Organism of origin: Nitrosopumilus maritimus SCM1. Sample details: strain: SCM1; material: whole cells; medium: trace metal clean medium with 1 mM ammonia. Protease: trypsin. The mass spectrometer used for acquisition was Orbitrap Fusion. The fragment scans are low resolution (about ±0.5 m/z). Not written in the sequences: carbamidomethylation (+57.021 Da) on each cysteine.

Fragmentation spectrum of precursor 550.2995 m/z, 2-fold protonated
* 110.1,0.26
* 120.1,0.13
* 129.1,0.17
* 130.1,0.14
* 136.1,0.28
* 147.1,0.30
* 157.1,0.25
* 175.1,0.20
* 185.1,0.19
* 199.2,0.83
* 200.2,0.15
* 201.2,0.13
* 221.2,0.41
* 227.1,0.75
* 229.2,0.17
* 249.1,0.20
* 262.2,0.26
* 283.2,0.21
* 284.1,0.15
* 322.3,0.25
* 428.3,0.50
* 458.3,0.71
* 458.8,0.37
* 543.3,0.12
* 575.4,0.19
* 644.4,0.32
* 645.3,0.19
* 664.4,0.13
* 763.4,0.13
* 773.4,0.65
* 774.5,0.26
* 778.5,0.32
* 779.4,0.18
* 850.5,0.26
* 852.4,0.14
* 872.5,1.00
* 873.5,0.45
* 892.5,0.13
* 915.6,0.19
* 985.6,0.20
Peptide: ALHNAFALDK
Confidence: confident
Formula: C50H78N14O14
Cleavages seen: 5 of 9
Organism: Nitrosopumilus maritimus
Observed mass: 1098.584 Da
Stretches of unproven order: A1-L2, A5-L8
Marked peaks:
m/z 110.1: immonium H
m/z 120.1: immonium F
m/z 129.1: y1-18
m/z 147.1: y1
m/z 157.1: a2
m/z 185.1: b2
m/z 262.2: y2
m/z 322.3: b3
m/z 428.3: y4-18
m/z 458.3: y8^2+
m/z 575.4: y5-18
m/z 664.4: y6
m/z 778.5: y7
m/z 779.4: y7 isotope
m/z 915.6: y8